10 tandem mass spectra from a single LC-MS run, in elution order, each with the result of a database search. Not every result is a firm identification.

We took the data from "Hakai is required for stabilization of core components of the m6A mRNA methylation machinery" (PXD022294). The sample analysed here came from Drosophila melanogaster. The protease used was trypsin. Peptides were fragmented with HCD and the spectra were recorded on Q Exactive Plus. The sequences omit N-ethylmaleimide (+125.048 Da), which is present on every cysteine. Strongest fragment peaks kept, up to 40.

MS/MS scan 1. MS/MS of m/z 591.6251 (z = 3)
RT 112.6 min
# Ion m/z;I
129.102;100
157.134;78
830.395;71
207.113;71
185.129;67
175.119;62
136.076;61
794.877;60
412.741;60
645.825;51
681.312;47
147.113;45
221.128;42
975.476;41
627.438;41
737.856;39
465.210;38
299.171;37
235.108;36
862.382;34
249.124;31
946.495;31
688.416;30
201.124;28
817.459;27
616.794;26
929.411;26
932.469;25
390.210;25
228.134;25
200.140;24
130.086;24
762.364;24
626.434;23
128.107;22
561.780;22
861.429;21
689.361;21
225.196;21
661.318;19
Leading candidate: IANLEEQLEN(+0.98)EGKER, probability 85% / something else, probability 15%
Intensity explained: 34%
Precursor neutral mass: 1771.853 Da
Stretches of unproven order: E6-Q7, L8-E14
Labelled peaks: 157.134 a2; 175.119 y1; 185.129 b2; 299.171 b3; 616.794 y10^2; 681.312 y11^2; 737.856 y12^2; 794.877 y13^2; 830.395 y14^2; 975.476 y8

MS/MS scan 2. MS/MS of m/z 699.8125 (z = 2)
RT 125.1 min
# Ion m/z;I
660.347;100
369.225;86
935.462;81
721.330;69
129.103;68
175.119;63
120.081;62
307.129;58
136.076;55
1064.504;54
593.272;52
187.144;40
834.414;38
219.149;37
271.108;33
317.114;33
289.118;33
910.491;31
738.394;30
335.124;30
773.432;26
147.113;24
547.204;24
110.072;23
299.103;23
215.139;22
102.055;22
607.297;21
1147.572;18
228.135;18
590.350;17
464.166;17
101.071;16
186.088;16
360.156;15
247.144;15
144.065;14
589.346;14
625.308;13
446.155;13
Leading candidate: (+42.01)-EYETLQSEMAR, probability 45% / something else, probability 55%
Precursor neutral mass: 1397.610 Da
Labelled peaks: 101.071 Q immonium; 102.055 E immonium; 136.076 Y immonium; 144.065 a1; 175.119 y1; 187.144 internal TL-CO; 215.139 internal TL; 307.129 a2; 317.114 b2-H2O; 335.124 b2; 446.155 b3-H2O; 464.166 b3; 547.204 b4-H2O; 593.272 y5; 721.330 y6; 834.414 y7; 935.462 y8; 1064.504 y9

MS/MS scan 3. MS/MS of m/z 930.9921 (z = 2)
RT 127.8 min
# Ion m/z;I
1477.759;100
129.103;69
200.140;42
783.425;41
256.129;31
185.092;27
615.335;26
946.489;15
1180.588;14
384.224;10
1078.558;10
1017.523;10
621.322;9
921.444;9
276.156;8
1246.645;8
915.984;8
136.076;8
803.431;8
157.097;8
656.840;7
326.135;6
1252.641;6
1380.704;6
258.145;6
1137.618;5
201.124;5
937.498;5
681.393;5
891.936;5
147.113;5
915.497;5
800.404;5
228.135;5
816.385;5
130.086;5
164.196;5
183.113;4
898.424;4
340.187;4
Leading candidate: (+26.02)-SAAKPSLYAYPAPLEEK, probability 70% / something else, probability 30%
Precursor neutral mass: 1859.970 Da
Labelled peaks: 129.103 y1-H2O; 130.086 y1-NH3; 136.076 Y immonium; 147.113 y1; 157.097 a2; 183.113 internal SL-H2O; 185.092 b2; 200.140 internal AK; 201.124 internal SL; 228.135 a3; 256.129 b3; 258.145 y2-H2O; 276.156 y2; 340.187 internal PLE; 384.224 b4; 615.335 y5; 681.393 b7; 783.425 y7; 803.431 y14^2; 915.497 b9; 946.489 y8; 1017.523 y9; 1078.558 b10; 1180.588 y10; 1246.645 b12; 1380.704 y12; 1477.759 y13

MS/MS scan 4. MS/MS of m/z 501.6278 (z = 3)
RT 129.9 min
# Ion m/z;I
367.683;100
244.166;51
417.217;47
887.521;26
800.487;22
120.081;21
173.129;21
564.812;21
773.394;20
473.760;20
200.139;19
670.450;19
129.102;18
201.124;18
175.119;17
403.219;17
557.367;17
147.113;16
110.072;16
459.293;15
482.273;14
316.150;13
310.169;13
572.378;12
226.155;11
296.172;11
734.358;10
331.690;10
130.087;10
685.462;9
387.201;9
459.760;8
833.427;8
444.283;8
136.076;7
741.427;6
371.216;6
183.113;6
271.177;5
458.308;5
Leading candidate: (+26.02)-LRADHDVIISLPK, probability 80% / something else, probability 20%
Precursor neutral mass: 1501.862 Da
Labelled peaks: 110.072 H immonium; 129.102 y1-H2O; 130.087 y1-NH3; 147.113 y1; 173.129 internal IS-CO; 175.119 b3-H2O^2; 183.113 internal IS-H2O; 201.124 internal IS; 226.155 y2-H2O; 244.166 y2; 310.169 b5^2; 367.683 b6^2; 417.217 b7^2; 444.283 y4; 473.760 b8^2; 482.273 b4; 557.367 y5; 564.812 b10-H2O^2; 670.450 y6; 734.358 b6; 833.427 b7

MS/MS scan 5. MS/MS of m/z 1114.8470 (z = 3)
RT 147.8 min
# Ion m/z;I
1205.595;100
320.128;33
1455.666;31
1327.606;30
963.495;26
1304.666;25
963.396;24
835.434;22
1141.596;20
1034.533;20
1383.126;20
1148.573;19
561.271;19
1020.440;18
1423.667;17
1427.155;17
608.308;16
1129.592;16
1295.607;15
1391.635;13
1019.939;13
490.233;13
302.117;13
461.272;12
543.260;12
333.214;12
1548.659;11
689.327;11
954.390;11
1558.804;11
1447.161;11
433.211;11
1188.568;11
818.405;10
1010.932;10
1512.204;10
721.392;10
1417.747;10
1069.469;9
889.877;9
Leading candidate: ATMLGAQGSDEDREATEM(+31.99)LVGNAQNLM(+15.99)QSVK, probability 20% / ATM(+15.99)LGAQGSDEDREATEM(+31.99)LVGNAQNLMQSVK, probability 15% / something else, probability 65%
Localization is not certain.
Precursor neutral mass: 3341.519 Da
Labelled peaks, taking the likeliest candidate: 333.214 y3; 433.211 internal M(+31.99)LVG; 461.272 y4; 608.308 y5; 721.392 y6; 818.405 y7-NH3; 835.434 y7; 954.390 b18-H2O^2; 963.396 b18^2; 963.495 y8; 1010.932 b19-H2O^2; 1019.939 b19^2; 1020.440 b19^2 M+1; 1034.533 y9; 1069.469 b20^2; 1141.596 y11-CH4SO; 1148.573 y10; 1188.568 y11-NH3; 1205.595 y11; 1304.666 y12; 1417.747 y13

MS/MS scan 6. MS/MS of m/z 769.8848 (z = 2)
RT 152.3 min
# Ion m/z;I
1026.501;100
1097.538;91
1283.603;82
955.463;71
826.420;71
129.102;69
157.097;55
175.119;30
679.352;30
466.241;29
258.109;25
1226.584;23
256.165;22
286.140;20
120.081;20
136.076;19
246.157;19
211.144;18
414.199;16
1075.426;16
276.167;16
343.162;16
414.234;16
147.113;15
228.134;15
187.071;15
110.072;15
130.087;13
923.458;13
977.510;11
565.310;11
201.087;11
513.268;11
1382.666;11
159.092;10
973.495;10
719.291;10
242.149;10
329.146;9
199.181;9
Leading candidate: GVVGEAAEFNVW(+3.99)TR, probability 90%
Intensity explained: 78%
Precursor neutral mass: 1537.755 Da
Stretches of unproven order: G1-V2
Labelled peaks: 120.081 F immonium; 129.102 a2; 157.097 b2; 159.092 W immonium; 175.119 y1; 187.071 internal GE; 201.087 internal EA; 256.165 b3; 258.109 internal GEA; 276.167 y2; 286.140 internal VGE; 329.146 internal GEAA; 466.241 y3; 513.268 b6; 565.310 y4; 679.352 y5; 826.420 y6; 955.463 y7; 1026.501 y8; 1097.538 y9; 1226.584 y10; 1283.603 y11; 1382.666 y12

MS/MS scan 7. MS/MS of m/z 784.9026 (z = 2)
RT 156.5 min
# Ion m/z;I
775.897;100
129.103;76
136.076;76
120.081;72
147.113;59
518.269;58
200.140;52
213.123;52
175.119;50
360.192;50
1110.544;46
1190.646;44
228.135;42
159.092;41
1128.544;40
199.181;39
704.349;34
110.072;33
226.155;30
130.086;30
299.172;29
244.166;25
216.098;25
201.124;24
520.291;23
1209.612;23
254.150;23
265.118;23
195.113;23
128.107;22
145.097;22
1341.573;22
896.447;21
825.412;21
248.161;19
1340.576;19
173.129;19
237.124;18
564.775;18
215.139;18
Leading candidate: (+42.01)-IGFVDVYREEATK, probability 85% / something else, probability 15%
Intensity explained: 46%
Precursor neutral mass: 1567.791 Da
Stretches of unproven order: I1-G2, D5-V6, Y7-A11
Labelled peaks: 120.081 F immonium; 128.107 a1; 129.103 y1-H2O; 130.086 y1-NH3; 136.076 Y immonium; 147.113 y1; 195.113 b2-H2O; 213.123 b2; 248.161 y2; 360.192 b3; 775.897 precursor-H2O^2; 896.447 y7; 1110.544 y9; 1209.612 y10

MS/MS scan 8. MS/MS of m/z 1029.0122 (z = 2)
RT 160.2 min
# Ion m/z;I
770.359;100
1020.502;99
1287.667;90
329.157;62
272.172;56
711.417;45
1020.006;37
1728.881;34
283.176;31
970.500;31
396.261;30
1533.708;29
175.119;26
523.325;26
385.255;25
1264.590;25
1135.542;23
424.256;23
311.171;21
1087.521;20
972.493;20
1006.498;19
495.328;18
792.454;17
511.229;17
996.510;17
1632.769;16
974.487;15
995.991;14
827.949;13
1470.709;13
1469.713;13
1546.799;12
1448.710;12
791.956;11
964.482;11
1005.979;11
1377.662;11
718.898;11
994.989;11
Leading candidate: RGDLVAAQFTLDNQW(+3.99)YR, probability 40% / something else, probability 60%
Precursor neutral mass: 2056.010 Da
Labelled peaks: 175.119 y1; 329.157 b3; 511.229 y3-NH3; 770.359 y5; 1020.006 precursor-H2O^2; 1020.502 precursor-NH3^2; 1287.667 b12; 1728.881 y14

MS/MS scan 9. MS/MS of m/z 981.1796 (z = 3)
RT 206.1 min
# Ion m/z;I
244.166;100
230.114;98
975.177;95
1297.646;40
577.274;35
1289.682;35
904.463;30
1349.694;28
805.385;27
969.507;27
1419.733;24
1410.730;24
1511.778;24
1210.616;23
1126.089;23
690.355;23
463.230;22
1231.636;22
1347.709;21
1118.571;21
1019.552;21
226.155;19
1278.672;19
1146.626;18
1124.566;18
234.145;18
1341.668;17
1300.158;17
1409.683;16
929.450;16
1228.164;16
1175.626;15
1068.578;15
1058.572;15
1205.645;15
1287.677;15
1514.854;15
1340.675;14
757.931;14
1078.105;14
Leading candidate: unidentified
Precursor neutral mass: 2940.517 Da

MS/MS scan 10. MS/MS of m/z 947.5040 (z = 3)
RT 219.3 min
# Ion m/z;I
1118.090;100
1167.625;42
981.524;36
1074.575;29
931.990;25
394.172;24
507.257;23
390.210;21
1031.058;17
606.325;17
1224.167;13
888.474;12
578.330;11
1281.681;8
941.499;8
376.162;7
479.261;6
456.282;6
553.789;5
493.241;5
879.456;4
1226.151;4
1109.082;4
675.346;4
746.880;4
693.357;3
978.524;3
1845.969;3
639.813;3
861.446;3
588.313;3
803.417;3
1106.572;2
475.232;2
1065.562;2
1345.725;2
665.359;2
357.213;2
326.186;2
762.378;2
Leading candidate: no confident match
Precursor neutral mass: 2839.490 Da